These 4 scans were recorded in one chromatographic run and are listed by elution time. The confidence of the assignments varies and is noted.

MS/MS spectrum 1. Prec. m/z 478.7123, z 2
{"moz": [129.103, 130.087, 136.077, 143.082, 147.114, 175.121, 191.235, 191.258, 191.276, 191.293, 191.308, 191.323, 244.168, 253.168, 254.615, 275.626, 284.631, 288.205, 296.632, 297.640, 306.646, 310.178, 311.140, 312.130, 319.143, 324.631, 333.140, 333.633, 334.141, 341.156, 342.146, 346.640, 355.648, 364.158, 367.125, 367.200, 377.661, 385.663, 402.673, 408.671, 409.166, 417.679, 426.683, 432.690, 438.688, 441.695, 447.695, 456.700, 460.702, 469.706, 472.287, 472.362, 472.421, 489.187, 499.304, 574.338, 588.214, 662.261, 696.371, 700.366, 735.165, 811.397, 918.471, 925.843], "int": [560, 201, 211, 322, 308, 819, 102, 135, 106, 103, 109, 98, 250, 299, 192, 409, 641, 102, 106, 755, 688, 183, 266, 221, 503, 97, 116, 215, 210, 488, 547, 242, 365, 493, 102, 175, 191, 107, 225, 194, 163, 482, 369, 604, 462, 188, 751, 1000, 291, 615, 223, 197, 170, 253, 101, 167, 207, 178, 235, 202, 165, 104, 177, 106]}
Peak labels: no ion series assigned
Potential peptides: no peptide assigned
Precursor neutral mass: 955.410 Da

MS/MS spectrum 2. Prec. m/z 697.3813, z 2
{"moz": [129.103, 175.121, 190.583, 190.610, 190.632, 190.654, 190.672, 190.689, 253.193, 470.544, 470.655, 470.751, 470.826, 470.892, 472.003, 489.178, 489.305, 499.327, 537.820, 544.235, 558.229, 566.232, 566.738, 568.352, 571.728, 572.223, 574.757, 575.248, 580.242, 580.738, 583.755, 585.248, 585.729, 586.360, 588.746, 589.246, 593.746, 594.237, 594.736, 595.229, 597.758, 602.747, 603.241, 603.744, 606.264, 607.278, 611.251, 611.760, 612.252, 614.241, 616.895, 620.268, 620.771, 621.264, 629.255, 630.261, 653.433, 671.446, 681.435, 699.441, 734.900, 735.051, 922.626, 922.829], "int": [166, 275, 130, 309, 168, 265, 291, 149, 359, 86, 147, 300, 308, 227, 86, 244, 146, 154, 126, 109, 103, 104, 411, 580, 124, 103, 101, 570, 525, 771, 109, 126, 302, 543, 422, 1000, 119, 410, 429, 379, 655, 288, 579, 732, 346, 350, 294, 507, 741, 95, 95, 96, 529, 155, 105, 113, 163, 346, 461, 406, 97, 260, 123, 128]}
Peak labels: no ion series assigned
Potential peptides: none found
Precursor neutral mass: 1392.748 Da

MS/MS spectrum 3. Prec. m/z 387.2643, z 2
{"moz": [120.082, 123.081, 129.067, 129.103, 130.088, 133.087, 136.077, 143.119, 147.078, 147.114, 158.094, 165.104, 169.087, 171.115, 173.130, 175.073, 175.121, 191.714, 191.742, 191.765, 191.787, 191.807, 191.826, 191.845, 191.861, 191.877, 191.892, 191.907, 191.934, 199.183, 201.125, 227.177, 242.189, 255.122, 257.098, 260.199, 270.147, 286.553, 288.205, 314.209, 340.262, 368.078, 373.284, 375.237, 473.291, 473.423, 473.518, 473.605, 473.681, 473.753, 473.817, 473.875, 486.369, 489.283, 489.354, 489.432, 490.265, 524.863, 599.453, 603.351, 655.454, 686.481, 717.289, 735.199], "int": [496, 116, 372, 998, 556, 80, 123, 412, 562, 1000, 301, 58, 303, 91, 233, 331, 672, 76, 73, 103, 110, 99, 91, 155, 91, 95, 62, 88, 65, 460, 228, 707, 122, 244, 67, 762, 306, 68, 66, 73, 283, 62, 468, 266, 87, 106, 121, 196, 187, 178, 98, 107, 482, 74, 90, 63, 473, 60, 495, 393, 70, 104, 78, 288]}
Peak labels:
  129.103 y1-H2O
  130.088 y1-NH3
  147.078 a2
  147.114 y1
  175.073 b2
  242.189 y2-H2O
  260.199 y2
  270.147 b3-H2O
  314.209 int. SLI
  340.262 int. LII
  373.284 y3
  486.369 y4
  599.453 y5
  686.481 y6
Potential peptides:
- SSLIILK	0.95
Precursor neutral mass: 772.514 Da | Residues whose order the peaks leave open: none

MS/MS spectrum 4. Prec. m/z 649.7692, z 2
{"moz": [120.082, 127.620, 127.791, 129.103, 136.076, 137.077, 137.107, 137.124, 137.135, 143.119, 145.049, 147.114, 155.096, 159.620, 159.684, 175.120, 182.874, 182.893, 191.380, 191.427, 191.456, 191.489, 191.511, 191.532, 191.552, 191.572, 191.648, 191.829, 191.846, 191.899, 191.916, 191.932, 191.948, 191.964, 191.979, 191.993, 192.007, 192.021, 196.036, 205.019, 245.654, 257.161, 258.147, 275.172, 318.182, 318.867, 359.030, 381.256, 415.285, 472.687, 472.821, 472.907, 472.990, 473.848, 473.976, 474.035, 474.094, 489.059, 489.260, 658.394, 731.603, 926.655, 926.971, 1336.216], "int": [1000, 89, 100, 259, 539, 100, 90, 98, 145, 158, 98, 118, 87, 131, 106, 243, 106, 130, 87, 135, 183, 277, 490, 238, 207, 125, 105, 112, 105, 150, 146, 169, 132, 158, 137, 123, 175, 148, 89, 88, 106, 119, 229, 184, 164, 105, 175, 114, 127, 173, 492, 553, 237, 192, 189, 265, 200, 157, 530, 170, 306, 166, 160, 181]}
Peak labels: no ion series assigned
Potential peptides: none found
Precursor neutral mass: 1297.524 Da

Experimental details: The sample is from Homo sapiens. The peptides come from proteins digested with trypsin. Measured on Q Exactive (HCD).